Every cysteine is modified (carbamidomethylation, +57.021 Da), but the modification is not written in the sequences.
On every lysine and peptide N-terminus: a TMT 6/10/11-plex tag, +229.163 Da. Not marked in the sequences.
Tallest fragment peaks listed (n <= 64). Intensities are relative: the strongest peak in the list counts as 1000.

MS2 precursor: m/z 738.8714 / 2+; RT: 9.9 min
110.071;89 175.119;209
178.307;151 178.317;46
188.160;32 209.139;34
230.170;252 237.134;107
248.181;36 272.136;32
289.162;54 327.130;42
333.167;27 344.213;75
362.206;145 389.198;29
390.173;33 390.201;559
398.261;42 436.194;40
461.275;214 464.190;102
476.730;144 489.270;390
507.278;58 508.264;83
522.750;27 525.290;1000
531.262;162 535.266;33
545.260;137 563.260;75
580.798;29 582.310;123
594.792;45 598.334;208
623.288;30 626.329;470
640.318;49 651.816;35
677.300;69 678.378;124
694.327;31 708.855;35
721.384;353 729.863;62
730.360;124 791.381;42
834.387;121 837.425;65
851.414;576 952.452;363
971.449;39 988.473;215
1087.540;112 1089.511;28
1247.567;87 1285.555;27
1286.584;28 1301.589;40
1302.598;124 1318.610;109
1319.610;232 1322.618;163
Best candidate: CVHPNDHVNR
Reliability: 0.99
PTMs: only the fixed ones
Theoretical neutral mass: 1475.7255 Da
Error: +1.9 ppm
Explained intensity: 74%
Observed mass: 1475.728 Da
Order not shown by the fragments: P4-N5
Peaks accounted for:
m/z 110.071: imm. H
m/z 175.119: y1
m/z 209.139: int. VH-CO
m/z 230.170: intact tag
m/z 237.134: int. VH
m/z 272.136: y2-NH3
m/z 289.162: y2
m/z 327.130: int. PND
m/z 362.206: a1
m/z 390.201: b1
m/z 461.275: a2
m/z 464.190: int. HPND
m/z 476.730: b6 2+
m/z 489.270: b2
m/z 507.278: y4-H2O
m/z 508.264: y4-NH3
m/z 525.290: y4
m/z 535.266: y9-H2O 2+
m/z 545.260: b7 2+
m/z 563.260: int. PNDHV
m/z 594.792: b8 2+
m/z 598.334: a3
m/z 623.288: y5-NH3
m/z 626.329: b3
m/z 640.318: y5
m/z 651.816: b9 2+
m/z 677.300: int. PNDHVN
m/z 729.863: precursor-H2O 2+
m/z 730.360: precursor-NH3 2+
m/z 834.387: y7-NH3
m/z 837.425: b5
m/z 851.414: y7
m/z 952.452: b6
m/z 971.449: y8-NH3
m/z 988.473: y8
m/z 1087.540: y9
m/z 1089.511: b7

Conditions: The sample derives from Arabidopsis thaliana. Recorded for this sample: strain: Col-4; material: seedlings; genotype: wild type; medium: half-strength Murashige and Skoog, 1% sucrose, agar; fraction: 5. The digest was prepared with trypsin. Instrument and fragmentation method: Orbitrap Fusion Lumos, HCD.